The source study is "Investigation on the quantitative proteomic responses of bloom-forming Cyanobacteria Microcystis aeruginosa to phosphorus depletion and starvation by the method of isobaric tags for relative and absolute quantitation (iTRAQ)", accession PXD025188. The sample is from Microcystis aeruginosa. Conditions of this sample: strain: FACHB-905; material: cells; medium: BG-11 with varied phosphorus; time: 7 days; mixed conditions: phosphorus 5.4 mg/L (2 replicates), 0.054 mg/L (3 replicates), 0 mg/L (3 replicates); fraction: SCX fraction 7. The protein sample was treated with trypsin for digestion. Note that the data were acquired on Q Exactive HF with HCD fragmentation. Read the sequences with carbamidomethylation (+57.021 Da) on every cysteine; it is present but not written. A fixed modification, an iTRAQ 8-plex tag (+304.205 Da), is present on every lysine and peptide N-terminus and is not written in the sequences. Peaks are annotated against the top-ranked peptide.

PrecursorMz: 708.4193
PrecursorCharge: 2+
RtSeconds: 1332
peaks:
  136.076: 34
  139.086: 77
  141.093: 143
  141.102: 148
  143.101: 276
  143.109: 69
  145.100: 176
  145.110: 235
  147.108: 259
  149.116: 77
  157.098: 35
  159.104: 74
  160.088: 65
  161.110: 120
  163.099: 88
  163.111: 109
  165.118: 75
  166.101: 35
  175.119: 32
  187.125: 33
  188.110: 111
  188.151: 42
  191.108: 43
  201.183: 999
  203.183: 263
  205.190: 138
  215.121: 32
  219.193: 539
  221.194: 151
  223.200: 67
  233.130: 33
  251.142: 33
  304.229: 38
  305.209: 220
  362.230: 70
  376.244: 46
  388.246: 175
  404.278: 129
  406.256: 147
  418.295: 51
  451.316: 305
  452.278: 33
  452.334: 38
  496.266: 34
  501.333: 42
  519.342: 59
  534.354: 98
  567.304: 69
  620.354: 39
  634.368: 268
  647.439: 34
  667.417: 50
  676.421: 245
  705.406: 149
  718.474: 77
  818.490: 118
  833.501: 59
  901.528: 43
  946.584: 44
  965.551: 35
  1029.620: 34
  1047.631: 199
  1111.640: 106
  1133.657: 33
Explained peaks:
  451.316 y(1) +K
  406.256 b(1) +T
  519.342 b(2) +I
  634.368 b(3) +D
  705.406 b(4) +A
  818.490 b(5) +L
  534.354 y(2)-CH4SO
  647.439 y(3)-CH4SO
  718.474 y(4)-CH4SO
  833.501 y(5)-CH4SO
  946.584 y(6)-CH4SO
  501.333 b(2)-H2O
  901.528 b(6)-CH4SO
  676.421 p-CH4SO^2
  305.209 intact tag
Peptide call: TIDALM(ox)K (fairly high)
Mods: oxidation on M6
Formula: C48[13C]14H110N14[15N]2O18S
Mass error: -5.3 ppm
Explained intensity: 25%
Cleavages seen: 6 of 6
Protein's organism: Microcystis aeruginosa
Measured neutral mass: 1414.824 Da